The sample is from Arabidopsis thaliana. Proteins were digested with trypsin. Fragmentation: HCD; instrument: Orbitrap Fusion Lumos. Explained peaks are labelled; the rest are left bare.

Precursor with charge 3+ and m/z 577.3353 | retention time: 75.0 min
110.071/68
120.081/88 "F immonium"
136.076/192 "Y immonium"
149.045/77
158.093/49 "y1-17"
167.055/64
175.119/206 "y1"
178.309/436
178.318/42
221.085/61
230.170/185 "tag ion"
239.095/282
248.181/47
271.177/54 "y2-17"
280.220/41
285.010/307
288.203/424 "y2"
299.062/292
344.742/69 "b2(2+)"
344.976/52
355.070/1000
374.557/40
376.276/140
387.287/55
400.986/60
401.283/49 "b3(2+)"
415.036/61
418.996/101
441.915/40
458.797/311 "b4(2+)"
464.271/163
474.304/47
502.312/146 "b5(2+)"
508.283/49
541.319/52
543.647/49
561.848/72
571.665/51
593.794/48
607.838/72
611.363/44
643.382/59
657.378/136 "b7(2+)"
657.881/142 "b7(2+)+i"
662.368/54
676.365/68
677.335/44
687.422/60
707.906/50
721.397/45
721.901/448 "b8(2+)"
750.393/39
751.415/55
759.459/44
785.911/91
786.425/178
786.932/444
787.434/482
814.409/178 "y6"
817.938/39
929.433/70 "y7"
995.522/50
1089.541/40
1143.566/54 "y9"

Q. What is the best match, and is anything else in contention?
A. [TMT6plex]-K[TMT6plex]TLDSFYELR
ID confidence: 99%

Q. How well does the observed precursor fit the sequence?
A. We calculate m/z 577.3345, so the error is +1.4 ppm.